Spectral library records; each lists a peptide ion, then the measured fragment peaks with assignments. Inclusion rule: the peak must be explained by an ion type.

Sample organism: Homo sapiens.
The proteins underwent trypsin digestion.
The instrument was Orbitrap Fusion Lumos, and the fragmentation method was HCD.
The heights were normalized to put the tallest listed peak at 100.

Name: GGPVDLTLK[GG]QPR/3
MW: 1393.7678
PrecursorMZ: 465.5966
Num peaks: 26
169.133 44 PV-28 internal
175.119 20 y(1)
187.144 13 LT-28 internal
197.128 14 PV internal
201.123 15 DL-28 internal
212.103 13 b(3)
215.138 9 LT internal
229.119 6 DL internal
255.146 7 y(2)-17
272.172 100 y(2)
312.156 49 PVD internal
321.688 20 y(4)(2+)
330.166 11 DLT internal
371.204 9 K[GG]Q internal
378.230 14 y(5)(2+)
400.231 73 y(3)
457.278 7 TLK[GG] internal
625.348 6 y(4)-17
639.371 8 PVDLTL internal
640.871 7 y(10)(2+)
642.369 93 y(4)
755.453 36 y(5)
856.502 34 y(6)
969.578 10 y(7)
970.575 10 y(7)+i
1084.607 27 y(8)
Reliability: 0.99